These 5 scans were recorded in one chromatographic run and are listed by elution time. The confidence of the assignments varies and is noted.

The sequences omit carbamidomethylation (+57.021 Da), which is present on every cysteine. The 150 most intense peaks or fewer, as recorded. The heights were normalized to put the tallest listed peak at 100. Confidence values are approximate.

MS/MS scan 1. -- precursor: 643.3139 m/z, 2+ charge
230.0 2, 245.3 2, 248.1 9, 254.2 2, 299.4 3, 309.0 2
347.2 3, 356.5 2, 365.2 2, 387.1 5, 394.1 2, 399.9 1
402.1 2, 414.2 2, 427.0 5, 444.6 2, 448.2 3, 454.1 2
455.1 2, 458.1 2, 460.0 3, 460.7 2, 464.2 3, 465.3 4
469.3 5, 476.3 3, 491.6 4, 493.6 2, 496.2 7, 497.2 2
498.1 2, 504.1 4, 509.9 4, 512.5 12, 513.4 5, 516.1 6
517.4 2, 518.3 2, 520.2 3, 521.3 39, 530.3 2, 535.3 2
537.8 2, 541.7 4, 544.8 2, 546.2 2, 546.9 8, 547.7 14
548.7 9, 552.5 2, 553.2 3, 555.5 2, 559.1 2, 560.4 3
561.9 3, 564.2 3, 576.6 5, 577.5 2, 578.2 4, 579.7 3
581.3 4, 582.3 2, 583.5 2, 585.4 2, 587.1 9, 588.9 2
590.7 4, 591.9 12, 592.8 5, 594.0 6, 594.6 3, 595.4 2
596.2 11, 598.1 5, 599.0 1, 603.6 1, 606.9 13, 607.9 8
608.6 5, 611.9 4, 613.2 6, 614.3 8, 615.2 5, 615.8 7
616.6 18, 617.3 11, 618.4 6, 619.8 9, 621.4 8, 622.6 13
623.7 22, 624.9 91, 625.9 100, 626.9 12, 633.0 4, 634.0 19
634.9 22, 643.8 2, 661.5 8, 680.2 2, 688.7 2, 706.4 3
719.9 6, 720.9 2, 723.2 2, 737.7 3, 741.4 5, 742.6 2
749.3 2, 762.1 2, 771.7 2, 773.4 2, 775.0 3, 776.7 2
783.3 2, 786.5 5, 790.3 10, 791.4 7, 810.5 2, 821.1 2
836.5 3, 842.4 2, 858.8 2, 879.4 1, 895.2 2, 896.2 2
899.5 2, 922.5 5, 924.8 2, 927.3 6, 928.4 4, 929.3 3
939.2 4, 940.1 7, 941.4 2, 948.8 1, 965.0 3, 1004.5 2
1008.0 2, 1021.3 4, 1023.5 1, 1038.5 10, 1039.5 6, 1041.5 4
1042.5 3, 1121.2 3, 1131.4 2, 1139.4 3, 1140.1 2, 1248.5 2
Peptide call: LMNHENAEVTK, probability 99%
Backbone bonds with an ion: 8 of 10
Matched peaks: {"248.1": "y2", "347.2": "y3", "476.3": "y4", "496.2": "b4", "497.2": "b4+i", "521.3": "y9(2+)", "587.1": "y10(2+)", "624.9": "b5", "661.5": "y6", "790.3": "y7", "922.5": "b8-NH3", "1038.5": "b9", "1039.5": "b9+i", "1041.5": "y9", "1042.5": "y9+i", "1139.4": "b10"}

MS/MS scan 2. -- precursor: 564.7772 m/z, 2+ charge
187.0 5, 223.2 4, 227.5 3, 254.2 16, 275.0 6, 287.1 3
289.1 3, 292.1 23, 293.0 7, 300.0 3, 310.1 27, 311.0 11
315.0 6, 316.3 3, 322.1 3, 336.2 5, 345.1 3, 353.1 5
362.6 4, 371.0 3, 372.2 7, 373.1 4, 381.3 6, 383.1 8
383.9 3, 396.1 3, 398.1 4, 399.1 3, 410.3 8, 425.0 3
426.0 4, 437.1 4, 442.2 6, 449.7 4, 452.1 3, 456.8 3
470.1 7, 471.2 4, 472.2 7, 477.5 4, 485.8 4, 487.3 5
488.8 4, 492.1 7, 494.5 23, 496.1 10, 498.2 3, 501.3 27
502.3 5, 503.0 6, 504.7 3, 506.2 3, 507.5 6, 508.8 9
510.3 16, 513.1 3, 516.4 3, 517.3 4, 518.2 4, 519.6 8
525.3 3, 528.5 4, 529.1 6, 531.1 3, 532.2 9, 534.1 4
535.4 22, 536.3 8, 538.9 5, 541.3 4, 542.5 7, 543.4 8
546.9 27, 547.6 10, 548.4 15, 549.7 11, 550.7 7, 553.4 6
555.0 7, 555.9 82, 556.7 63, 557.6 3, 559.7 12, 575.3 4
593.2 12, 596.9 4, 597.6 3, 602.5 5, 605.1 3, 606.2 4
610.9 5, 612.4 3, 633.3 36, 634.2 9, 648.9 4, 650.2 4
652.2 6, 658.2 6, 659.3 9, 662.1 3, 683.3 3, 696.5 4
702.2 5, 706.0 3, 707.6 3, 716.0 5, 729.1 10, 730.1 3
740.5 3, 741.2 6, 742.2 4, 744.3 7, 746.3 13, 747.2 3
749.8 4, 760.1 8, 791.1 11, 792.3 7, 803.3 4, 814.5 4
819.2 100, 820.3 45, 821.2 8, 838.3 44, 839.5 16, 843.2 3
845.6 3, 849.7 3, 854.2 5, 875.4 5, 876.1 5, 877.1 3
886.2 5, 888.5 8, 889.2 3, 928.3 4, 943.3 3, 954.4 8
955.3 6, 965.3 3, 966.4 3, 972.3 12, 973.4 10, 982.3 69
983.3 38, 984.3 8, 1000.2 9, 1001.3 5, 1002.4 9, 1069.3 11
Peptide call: RPESYWYK, probability 99%
Backbone bonds with an ion: 7 of 7
Matched peaks: {"254.2": "b2", "292.1": "y2-H2O", "310.1": "y2", "383.1": "b3", "383.9": "b3+i", "470.1": "b4", "496.1": "y3", "555.9": "precursor-H2O(2+)", "633.3": "b5", "634.2": "b5+i", "659.3": "y4", "746.3": "y5", "747.2": "y5+i", "819.2": "b6", "820.3": "b6+i", "875.4": "y6", "972.3": "y7", "982.3": "b7", "983.3": "b7+i"}

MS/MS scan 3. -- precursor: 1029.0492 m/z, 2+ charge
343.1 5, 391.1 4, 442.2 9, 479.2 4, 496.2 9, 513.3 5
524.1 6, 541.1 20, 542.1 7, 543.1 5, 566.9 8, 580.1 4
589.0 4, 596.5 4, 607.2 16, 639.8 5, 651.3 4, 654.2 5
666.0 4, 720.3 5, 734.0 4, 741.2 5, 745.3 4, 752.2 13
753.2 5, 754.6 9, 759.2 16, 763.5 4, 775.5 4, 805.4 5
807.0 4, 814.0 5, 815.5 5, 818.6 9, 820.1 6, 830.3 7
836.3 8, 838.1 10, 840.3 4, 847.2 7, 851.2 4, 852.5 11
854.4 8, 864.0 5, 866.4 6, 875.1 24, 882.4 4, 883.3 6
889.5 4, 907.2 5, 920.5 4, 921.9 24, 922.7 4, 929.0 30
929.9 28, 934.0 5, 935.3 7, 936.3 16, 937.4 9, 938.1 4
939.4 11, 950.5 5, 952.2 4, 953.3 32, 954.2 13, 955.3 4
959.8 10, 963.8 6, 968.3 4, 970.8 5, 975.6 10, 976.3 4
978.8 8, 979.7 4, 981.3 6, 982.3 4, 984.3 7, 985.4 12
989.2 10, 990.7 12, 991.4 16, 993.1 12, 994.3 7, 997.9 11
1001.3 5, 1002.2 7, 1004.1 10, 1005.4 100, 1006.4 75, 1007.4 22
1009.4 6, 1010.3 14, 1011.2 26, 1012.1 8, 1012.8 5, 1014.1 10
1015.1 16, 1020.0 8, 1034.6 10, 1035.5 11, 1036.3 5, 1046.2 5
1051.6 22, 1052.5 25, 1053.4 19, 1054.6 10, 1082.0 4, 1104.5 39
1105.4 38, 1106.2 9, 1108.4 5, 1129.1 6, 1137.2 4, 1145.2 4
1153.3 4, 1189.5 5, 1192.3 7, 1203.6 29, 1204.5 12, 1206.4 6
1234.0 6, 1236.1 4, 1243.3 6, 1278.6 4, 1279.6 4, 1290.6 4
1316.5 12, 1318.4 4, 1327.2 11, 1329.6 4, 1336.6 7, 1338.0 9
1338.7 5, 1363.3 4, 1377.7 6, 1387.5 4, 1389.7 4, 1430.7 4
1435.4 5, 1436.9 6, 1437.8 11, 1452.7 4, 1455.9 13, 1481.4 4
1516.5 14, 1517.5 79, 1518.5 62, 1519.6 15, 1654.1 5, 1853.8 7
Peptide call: LSPENEAIVVPTQVNYVGK, probability 90%
Backbone bonds with an ion: 6 of 18
Matched peaks: {"524.1": "b5-NH3", "541.1": "b5", "542.1": "b5+i", "741.2": "b7", "836.3": "b8-H2O", "854.4": "b8", "929.0": "y17(2+)", "936.3": "b9-NH3", "937.4": "b9-NH3+i", "953.3": "b9", "954.2": "b9+i", "1005.4": "y9", "1006.4": "y9+i", "1020.0": "precursor-H2O(2+)", "1034.6": "b10-H2O", "1035.5": "b10-NH3", "1052.5": "b10", "1053.4": "b10+i", "1104.5": "y10", "1203.6": "y11", "1204.5": "y11+i"}

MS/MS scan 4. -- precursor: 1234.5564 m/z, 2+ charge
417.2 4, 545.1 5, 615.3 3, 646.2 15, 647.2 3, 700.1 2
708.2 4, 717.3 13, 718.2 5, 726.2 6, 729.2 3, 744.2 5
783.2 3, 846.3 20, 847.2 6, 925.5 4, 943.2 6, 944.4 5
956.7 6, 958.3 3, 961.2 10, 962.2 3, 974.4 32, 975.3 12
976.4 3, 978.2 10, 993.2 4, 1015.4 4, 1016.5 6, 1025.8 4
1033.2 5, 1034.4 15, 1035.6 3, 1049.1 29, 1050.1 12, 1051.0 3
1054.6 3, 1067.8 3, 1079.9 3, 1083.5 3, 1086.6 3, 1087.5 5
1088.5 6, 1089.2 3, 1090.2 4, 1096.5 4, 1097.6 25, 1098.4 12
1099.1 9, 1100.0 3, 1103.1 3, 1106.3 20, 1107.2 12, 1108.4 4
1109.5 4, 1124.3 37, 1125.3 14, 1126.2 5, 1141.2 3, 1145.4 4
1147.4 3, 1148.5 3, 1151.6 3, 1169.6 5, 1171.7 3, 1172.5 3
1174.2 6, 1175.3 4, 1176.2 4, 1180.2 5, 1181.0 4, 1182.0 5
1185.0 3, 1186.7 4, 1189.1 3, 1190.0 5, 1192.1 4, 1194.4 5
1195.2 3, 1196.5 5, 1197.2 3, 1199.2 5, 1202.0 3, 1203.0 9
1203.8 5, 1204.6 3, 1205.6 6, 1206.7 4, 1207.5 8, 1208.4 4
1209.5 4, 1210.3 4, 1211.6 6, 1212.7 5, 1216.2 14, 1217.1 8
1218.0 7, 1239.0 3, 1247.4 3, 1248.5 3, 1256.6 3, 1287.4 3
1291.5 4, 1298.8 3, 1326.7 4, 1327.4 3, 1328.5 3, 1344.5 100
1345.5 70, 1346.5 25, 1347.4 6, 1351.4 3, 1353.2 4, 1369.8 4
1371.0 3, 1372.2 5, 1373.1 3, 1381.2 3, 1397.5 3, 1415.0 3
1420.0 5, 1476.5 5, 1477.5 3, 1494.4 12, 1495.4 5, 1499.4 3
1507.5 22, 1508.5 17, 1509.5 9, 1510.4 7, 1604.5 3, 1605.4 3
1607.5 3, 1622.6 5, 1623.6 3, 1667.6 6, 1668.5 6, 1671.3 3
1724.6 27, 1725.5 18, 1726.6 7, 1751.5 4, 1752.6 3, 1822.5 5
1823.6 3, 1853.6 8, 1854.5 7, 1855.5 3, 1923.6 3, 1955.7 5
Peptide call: GDLDLTEGCYPCIQEATQEIR, probability 99%
Backbone bonds with an ion: 15 of 20
Matched peaks: {"417.2": "y3", "545.1": "y4", "646.2": "y5", "647.2": "y5+i", "717.3": "y6", "718.2": "y6+i", "726.2": "b7-H2O", "744.2": "b7", "783.2": "b8-H2O", "846.3": "y7", "847.2": "y7+i", "943.2": "b9-H2O", "961.2": "b9", "962.2": "b9+i", "974.4": "y8", "975.3": "y8+i", "978.2": "y16(2+)", "1034.4": "y17(2+)", "1087.5": "y9", "1106.3": "b10-H2O", "1107.2": "b10-H2O+i", "1124.3": "b10", "1125.3": "b10+i", "1247.4": "y10", "1344.5": "y11", "1345.5": "y11+i", "1476.5": "b13-H2O", "1477.5": "b13-H2O+i", "1494.4": "b13", "1495.4": "b13+i", "1507.5": "y12", "1508.5": "y12+i", "1604.5": "b14-H2O", "1622.6": "b14", "1623.6": "b14+i", "1667.6": "y13", "1668.5": "y13+i", "1724.6": "y14", "1725.5": "y14+i", "1853.6": "y15", "1854.5": "y15+i", "1923.6": "b17"}

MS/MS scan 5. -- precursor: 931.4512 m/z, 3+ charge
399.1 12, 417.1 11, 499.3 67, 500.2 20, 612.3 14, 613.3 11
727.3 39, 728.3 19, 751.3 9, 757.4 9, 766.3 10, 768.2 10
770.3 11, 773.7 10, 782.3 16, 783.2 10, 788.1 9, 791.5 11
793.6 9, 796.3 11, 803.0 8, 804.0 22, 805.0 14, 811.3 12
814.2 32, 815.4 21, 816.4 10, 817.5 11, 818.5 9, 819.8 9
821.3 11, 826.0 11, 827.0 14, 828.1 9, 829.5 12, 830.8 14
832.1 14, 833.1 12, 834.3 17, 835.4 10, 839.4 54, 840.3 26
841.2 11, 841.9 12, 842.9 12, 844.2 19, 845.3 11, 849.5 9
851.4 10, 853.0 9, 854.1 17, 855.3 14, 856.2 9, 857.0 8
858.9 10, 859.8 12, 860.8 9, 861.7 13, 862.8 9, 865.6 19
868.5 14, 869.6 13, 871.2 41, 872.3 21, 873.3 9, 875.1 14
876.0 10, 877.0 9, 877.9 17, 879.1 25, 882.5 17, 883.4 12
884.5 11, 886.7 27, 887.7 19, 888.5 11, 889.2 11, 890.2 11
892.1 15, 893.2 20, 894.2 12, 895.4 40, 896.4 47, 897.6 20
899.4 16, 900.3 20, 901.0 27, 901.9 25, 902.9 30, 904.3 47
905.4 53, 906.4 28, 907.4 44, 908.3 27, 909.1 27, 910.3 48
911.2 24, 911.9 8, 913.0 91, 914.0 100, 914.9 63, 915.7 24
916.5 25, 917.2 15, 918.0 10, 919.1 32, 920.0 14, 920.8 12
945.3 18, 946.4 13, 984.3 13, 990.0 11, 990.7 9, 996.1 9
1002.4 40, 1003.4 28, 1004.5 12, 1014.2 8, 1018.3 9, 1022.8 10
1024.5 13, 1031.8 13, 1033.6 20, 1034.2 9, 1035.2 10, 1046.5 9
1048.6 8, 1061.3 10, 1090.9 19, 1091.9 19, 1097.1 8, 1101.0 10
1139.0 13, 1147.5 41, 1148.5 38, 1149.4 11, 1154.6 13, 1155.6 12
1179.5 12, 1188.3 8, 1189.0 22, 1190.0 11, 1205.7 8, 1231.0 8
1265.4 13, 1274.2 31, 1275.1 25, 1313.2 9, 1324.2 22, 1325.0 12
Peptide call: TDSIPVDAETMDM(ox)LAALGMSDLPGVVK, probability 55%; alternatively TDSIPVDAETM(ox)DMLAALGMSDLPGVVK, probability 35%
These differ only in where the modification sits.
Matched peaks, taking the likeliest candidate: {"417.1": "b4", "499.3": "y5", "500.2": "y5+i", "612.3": "y6", "727.3": "y7", "768.2": "b14(2+)", "814.2": "y8", "815.4": "y8+i", "839.4": "b16(2+)", "882.5": "y17(2+)", "896.4": "b17(2+)", "910.3": "b9-H2O", "911.2": "b9-H2O+i", "945.3": "y9", "946.4": "y9+i", "990.0": "b19(2+)", "1002.4": "y10", "1003.4": "y10+i", "1090.9": "b21(2+) or y21(2+)", "1147.5": "b22(2+)", "1274.2": "b25(2+)"}

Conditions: Digestion of the proteins employed trypsin. The fragments were produced by CID. Fragment m/z values are accurate only to about 0.5.